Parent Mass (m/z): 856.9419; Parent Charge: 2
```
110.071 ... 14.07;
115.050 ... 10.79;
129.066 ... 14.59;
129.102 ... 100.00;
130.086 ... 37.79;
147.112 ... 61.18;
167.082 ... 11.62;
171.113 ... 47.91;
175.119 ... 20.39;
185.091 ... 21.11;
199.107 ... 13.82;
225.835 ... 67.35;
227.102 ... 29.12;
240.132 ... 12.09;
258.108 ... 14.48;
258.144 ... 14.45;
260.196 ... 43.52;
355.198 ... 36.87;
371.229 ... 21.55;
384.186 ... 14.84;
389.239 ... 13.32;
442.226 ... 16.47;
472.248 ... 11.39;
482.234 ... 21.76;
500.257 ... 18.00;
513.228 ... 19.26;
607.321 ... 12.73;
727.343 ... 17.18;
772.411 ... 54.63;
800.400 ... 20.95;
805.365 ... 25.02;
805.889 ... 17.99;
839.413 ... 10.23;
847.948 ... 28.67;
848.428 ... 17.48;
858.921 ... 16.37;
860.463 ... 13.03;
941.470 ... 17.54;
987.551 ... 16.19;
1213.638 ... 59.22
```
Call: LGAGGGSPEKSPSAQELK
Estimated confidence: high, 90%
PTMs: none
Calculated monoisotopic mass: 1711.8741 Da
Error: -2.8 ppm
Intensity explained: 77%
Cleavages seen: 8 of 17
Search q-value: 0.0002
From protein: E3 ubiquitin-protein ligase CHIP (STUB1, Q9UNE7)
Position in protein: 13-30
Observed mass: 1711.869 Da
Fragment matches:
```
110.071 ... 14.07 ?;
115.050 ... 10.79 int. GG;
129.066 ... 14.59 int. GA;
129.102 ... 100.00 y1-H2O;
130.086 ... 37.79 y1-NH3;
147.112 ... 61.18 y1;
167.082 ... 11.62 int. SP-H2O;
171.113 ... 47.91 b2;
175.119 ... 20.39 ?;
185.091 ... 21.11 int. SP;
199.107 ... 13.82 int. PE-CO;
225.835 ... 67.35 ?;
227.102 ... 29.12 int. PE;
240.132 ... 12.09 int. EK-H2O;
258.108 ... 14.48 int. QE;
258.144 ... 14.45 int. EK;
260.196 ... 43.52 y2;
355.198 ... 36.87 int. PEK;
371.229 ... 21.55 y3-H2O;
384.186 ... 14.84 int. PSAQ;
389.239 ... 13.32 y3;
442.226 ... 16.47 int. SPEK;
472.248 ... 11.39 ?;
482.234 ... 21.76 b7-H2O;
500.257 ... 18.00 ?;
513.228 ... 19.26 int. PSAQE;
607.321 ... 12.73 y11++;
727.343 ... 17.18 b16++;
772.411 ... 54.63 y7;
800.400 ... 20.95 y17++;
805.365 ... 25.02 ?;
805.889 ... 17.99 ?;
839.413 ... 10.23 ?;
847.948 ... 28.67 ?;
848.428 ... 17.48 parent-NH3++;
858.921 ... 16.37 ?;
860.463 ... 13.03 ?;
941.470 ... 17.54 b11;
987.551 ... 16.19 y9;
1213.638 ... 59.22 y11
```

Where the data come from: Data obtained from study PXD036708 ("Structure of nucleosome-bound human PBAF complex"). Derived from Homo sapiens. Digest: trypsin. Mass spectrometer: Q Exactive. Fragmentation method: HCD.